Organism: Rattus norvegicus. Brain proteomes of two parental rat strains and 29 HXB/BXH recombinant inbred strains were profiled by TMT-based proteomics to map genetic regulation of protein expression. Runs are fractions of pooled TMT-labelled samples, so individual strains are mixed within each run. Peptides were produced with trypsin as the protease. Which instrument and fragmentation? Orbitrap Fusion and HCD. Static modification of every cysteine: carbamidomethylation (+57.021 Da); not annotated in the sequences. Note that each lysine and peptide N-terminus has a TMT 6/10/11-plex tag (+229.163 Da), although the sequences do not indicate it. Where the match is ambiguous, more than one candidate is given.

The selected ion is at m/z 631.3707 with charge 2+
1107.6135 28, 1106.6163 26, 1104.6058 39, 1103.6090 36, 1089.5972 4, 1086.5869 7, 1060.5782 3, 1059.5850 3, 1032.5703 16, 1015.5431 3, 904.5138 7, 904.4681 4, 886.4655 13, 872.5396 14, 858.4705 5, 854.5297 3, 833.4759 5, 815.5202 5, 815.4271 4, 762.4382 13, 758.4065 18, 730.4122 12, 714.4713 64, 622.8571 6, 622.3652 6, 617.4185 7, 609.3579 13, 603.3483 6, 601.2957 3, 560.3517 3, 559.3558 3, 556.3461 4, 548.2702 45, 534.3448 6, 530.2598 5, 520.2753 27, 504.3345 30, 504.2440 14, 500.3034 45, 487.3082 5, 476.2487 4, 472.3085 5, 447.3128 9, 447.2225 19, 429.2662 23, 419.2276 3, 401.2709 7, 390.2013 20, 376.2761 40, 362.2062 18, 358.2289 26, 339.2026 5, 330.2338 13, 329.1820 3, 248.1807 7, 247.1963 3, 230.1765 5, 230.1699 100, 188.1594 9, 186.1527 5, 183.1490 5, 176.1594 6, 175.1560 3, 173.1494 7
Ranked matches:
  QAAMPSAK, confident
Modified residues: only the fixed ones; Elemental formula: C49[13C]8H98N12[15N]2O15S; Matched intensity: 37%; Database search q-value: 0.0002; Observed mass: 1260.727 Da
Assignments: y1 376.2761, y2 447.3128, y3 534.3448, y5 762.4382, y6 833.4759, y7 904.5138, b1 358.2289, b2 429.2662, b3 500.3034, b6 815.4271, b7 886.4655, a1 330.2338, a2 401.2709, a3 472.3085, a7 858.4705, prec-H2O²⁺ 622.3652, prec-NH3²⁺ 622.8571, cleaved tag 230.1699